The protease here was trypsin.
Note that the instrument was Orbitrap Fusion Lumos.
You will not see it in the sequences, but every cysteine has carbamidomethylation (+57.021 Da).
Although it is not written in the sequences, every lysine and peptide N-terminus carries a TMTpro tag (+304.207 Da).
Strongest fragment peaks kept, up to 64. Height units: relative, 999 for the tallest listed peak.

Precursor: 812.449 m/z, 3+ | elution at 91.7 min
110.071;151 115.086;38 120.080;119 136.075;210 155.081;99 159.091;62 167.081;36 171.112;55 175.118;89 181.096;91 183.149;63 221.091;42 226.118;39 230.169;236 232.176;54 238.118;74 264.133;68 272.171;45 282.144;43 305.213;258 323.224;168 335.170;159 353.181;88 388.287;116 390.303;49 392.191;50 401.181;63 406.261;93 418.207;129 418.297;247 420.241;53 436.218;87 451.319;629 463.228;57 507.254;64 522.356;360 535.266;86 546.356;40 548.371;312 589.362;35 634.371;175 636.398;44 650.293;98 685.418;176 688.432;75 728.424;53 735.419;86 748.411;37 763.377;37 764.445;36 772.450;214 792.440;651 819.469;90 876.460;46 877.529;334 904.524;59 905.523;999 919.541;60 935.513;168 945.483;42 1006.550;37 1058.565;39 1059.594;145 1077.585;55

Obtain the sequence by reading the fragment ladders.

Charge 3+ and m/z 812.449 put the neutral mass of the precursor at 2434.325 Da.

With water plus a proton (19.018) as the starting point, the y ladder from the C-terminus reads:
y1 451.319: +432.301 = K(+304.21)
y2 522.356: +71.037 = A
y3 685.418: +163.062 = Y
y4 772.450: +87.032 = S
y5 935.513: +163.063 = Y
y6 1006.550: +71.037 = A
y7 1077.585: +71.035 = A
From the last y ion to the whole peptide (MH+): 1357.75 = a stretch that the mass alone does not identify

b series, read from the N-terminus, beginning at a proton (1.007):
b1 418.297: +417.290 = L/I with the terminal +304.21
b3 634.371: +216.074 = possibly D + T, or E + S (order not shown)
b4 735.419: +101.048 = T
b5 792.440: +57.021 = G
b6 905.523: +113.083 = L/I
b8 1059.594: +154.071 = possibly G + P (order not shown)

b 1059.594 plus y 1077.585 differs from the neutral mass plus two protons by 299.16 = possibly L/I + W (order not shown)

So far the sequence reads L[216.074 Da]TGL[154.071 Da][299.16 Da]AAYSYAK, with masses in place of the unread parts. Leu and Ile weigh the same, so both are written L.

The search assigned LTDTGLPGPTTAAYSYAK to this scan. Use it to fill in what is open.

216.074 Da is TD, whose residues add up to 216.075.
154.071 Da is PG, whose residues add up to 154.074.
299.16 Da is PTT, whose residues add up to 299.148.
Total: 2434.324 Da calculated, 2434.325 Da from the precursor.

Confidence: 99%
Matched peaks:
Imm-Y 136.075
int. PG 155.081
int. GL 171.112
tag ion 305.213
int. PGPT 353.181
a(1) 390.303
b(1) 418.297
y(1) 451.319
y(2) 522.356
b(3) 634.371
y(3) 685.418
b(4) 735.419
a(5) 764.445
y(4) 772.450
b(5) 792.440
a(6) 877.529
b(6) 905.523
y(5) 935.513
y(6) 1006.550
b(8) 1059.594
y(7) 1077.585